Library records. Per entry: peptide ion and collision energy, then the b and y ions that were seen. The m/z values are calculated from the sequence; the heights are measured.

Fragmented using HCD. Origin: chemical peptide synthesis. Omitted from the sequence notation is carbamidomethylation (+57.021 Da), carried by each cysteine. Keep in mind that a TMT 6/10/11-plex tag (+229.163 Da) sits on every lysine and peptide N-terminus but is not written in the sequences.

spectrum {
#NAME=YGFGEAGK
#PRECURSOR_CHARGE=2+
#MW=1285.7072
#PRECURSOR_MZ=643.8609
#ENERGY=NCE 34
376.276 -- 41 [y1]
393.234 -- 82 [b1]
433.297 -- 71 [y2]
450.255 -- 70 [b2]
504.334 -- 91 [y3]
597.323 -- 46 [b3]
633.377 -- 20 [y4]
654.345 -- 34 [b4]
690.398 -- 72 [y5]
783.387 -- 85 [b5]
837.467 -- 28 [y6]
854.425 -- 32 [b6]
894.488 -- 100 [y7]
911.446 -- 18 [b7]
}

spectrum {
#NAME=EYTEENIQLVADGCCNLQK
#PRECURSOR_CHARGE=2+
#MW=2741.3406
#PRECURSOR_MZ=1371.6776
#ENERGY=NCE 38
359.213 -- 54 [b1]
376.276 -- 65 [y1]
504.334 -- 53 [y2]
522.276 -- 36 [b2]
617.418 -- 21 [y3]
623.324 -- 28 [b3]
731.461 -- 19 [y4]
752.366 -- 54 [b4]
881.409 -- 59 [b5]
891.492 -- 13 [y5]
995.452 -- 100 [b6]
1051.523 -- 6 [y6]
1108.536 -- 98 [b7]
1223.571 -- 21 [y8]
1236.595 -- 42 [b8]
1294.608 -- 27 [y9]
1349.679 -- 18 [b9]
1393.677 -- 12 [y10]
1448.747 -- 7 [b10]
1506.761 -- 8 [y11]
}

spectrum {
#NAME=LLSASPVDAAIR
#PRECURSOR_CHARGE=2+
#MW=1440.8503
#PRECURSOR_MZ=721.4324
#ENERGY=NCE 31
175.119 -- 23 [y1]
288.203 -- 3 [y2]
343.254 -- 49 [b1]
359.240 -- 2 [y3]
430.277 -- 100 [y4]
456.338 -- 34 [b2]
543.370 -- 17 [b3]
545.304 -- 3 [y5]
614.407 -- 18 [b4]
701.440 -- 36 [b5]
741.425 -- 16 [y7]
828.457 -- 16 [y8]
897.561 -- 5 [b7]
899.495 -- 15 [y9]
986.527 -- 37 [y10]
1012.588 -- 59 [b8]
1083.625 -- 6 [b9]
1099.611 -- 41 [y11]
1154.662 -- 14 [b10]
1267.746 -- 10 [b11]
}

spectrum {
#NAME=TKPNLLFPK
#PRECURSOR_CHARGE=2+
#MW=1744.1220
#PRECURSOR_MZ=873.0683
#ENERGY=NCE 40
331.218 -- 10 [b1]
376.276 -- 24 [y1]
450.289 -- 10 [b4++]
473.328 -- 100 [y2]
506.831 -- 19 [b5++]
563.373 -- 17 [b6++]
620.397 -- 21 [y3]
636.908 -- 4 [b7++]
688.476 -- 35 [b2]
707.963 -- 3 [y8++]
733.481 -- 6 [y4]
785.529 -- 1 [b3]
846.565 -- 2 [y5]
899.571 -- 23 [b4]
960.608 -- 1 [y6]
1012.656 -- 27 [b5]
1057.661 -- 13 [y7]
1125.740 -- 29 [b6]
1272.808 -- 16 [b7]
1414.919 -- 1 [y8]
}